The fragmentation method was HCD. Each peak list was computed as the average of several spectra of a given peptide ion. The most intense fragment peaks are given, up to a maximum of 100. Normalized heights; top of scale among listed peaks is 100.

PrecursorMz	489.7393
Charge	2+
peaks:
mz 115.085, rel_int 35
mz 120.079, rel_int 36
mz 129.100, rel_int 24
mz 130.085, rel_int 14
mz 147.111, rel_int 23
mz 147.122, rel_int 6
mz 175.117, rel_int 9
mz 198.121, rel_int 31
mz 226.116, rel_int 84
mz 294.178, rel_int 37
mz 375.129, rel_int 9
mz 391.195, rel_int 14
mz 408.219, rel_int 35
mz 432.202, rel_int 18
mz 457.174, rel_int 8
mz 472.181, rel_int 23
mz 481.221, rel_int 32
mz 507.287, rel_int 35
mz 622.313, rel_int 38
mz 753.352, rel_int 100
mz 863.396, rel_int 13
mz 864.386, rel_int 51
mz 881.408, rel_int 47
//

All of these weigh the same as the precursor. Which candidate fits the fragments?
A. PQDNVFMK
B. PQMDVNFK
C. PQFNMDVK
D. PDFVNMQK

The answer is B, PQMDVNFK.

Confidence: near certain
Peak annotations:
120.079  imm. F
129.100  y1-H2O
130.085  y1-NH3
147.111  y1
198.121  a2
226.116  b2
294.178  y2
375.129  int. QMD
391.195  y3-NH3
408.219  y3
432.202  y7-H2O^2
472.181  b4
481.221  p-NH3^2
507.287  y4
622.313  y5
753.352  y6
863.396  y7-H2O
864.386  y7-NH3
881.408  y7